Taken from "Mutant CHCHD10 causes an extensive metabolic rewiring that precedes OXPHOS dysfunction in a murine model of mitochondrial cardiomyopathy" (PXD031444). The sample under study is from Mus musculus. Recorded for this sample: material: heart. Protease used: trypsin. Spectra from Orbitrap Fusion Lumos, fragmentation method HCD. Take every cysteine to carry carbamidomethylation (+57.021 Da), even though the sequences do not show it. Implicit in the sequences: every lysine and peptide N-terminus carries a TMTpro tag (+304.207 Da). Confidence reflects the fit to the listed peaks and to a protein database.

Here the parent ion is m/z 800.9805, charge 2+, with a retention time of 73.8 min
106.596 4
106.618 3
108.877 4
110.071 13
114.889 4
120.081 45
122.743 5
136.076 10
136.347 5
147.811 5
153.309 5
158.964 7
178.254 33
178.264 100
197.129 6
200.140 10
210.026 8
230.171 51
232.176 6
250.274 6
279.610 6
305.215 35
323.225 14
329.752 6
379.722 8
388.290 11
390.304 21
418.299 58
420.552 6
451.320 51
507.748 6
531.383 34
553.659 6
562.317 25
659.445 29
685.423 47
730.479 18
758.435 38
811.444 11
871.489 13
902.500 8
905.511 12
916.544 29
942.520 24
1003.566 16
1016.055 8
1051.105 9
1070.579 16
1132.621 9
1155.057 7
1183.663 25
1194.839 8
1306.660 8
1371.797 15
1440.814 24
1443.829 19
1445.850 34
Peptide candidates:
- LLQAADSFK (99%)
Mods: only the fixed ones | Calculated monoisotopic mass: 1599.9481 Da | Mass error: -1.1 ppm | Matched intensity: 45% | Bonds covered: 7 of 8 | Protein match: Mitochondrial tRNA-specific 2-thiouridylase 1 (Trmu, Q9DAT5) | Location: 163-171 | Organism: Mus musculus | Precursor neutral mass: 1599.946 Da | Order not shown by the fragments: A5-D6
Peak labels:
  120.08 immonium F
  305.22 whole tag
  390.30 a1
  418.30 b1
  451.32 y1
  531.38 b2
  659.45 b3
  685.42 y3
  730.48 b4
  871.49 y5
  916.54 b6
  942.52 y6
  1003.57 b7
  1070.58 y7
  1132.62 b8-H2O
  1183.66 y8